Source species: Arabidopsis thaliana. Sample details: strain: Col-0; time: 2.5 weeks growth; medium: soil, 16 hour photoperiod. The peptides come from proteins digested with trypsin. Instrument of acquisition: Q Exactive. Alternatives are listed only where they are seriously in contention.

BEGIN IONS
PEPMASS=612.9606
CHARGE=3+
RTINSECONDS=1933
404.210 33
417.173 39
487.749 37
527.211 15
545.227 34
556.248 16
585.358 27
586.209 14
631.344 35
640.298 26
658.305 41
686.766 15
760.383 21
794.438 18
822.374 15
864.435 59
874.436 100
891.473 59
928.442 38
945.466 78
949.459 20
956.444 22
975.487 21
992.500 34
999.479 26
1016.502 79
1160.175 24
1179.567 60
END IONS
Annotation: [(404.210, "y3"), (631.344, "y5"), (760.383, "y6"), (874.436, "y7"), (945.466, "y8"), (1016.502, "y9"), (1179.567, "y10"), (545.227, "b5"), (658.305, "b6"), (928.442, "y8-NH3"), (999.479, "y9-NH3"), (527.211, "b5-H2O"), (640.298, "b6-H2O")]
Match: DTAEQIYAANENLQEK [secure]
Explained intensity: 58%
Cleavages seen: 8 of 15